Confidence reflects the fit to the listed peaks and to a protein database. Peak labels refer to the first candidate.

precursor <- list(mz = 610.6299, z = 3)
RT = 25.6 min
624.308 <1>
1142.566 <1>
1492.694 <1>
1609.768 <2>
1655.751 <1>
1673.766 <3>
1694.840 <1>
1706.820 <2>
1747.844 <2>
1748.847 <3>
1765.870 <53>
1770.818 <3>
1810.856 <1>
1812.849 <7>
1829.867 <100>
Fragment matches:
624.308	y6
1673.766	y15
1492.694	b14
1655.751	b15
1609.768	y15-CH4SO
1142.566	b10-CH4SO
1829.867	precursor
Putative IDs: {"RPGIYRSNM(+15.99)DGSAAYR": "90%"}
Modified residues: oxidation on M9
Formula: C76H120N26O25S
Calculated monoisotopic mass: 1828.8639 Da
Error: +2.2 ppm
Intensity explained: 61%
Bonds covered: 4 of 15
From protein: Sortilin-related receptor (SORL1, A0AAA9TD06)
Taxon: Bos taurus
Order not shown by the fragments: P2-D10, G11-A14

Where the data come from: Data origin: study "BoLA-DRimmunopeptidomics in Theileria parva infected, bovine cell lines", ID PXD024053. The biological material was derived from Bos taurus. Protease: none.